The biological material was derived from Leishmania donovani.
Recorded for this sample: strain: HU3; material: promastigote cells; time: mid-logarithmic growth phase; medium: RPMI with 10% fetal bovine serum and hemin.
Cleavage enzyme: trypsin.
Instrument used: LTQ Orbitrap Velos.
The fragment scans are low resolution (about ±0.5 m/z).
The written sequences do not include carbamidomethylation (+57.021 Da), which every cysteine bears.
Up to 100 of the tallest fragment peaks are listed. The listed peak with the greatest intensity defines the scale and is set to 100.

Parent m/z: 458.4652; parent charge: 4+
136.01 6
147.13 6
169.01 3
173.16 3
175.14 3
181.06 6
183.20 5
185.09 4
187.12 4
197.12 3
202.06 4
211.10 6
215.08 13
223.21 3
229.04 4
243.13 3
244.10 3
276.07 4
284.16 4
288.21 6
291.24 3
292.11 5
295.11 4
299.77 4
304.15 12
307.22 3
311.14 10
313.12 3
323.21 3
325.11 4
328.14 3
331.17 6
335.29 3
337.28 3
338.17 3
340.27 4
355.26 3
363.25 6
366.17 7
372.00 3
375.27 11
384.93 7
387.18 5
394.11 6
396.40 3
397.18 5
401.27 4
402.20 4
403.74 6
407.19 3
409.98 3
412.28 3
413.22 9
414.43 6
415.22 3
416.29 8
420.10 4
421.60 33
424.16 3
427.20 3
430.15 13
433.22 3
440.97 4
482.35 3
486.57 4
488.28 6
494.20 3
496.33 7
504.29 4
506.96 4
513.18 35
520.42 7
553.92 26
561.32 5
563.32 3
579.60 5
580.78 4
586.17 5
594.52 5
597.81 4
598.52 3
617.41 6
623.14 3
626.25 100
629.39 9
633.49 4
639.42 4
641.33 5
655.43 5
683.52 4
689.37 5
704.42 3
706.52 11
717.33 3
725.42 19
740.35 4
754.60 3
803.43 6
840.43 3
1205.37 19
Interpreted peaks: [(175.14, "y1 +R"), (304.15, "y2 +E"), (553.92, "y9²⁺"), (1205.37, "y10 +V"), (366.17, "b3 +DHL"), (513.18, "b4 +F"), (626.25, "b5 +I"), (725.42, "b6 +V"), (840.43, "b7 +D"), (706.52, "b12²⁺"), (629.39, "b11-H2O²⁺")]
Suggested sequence: DHLFIVDCFAGHDER
How sure: confident
Elemental formula: C80H115N23O25S
Precursor error: +8.8 ppm
Explained intensity: 36%
Bonds covered: 8 of 14
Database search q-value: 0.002
Order taken from the database: D1-L3, C8-H12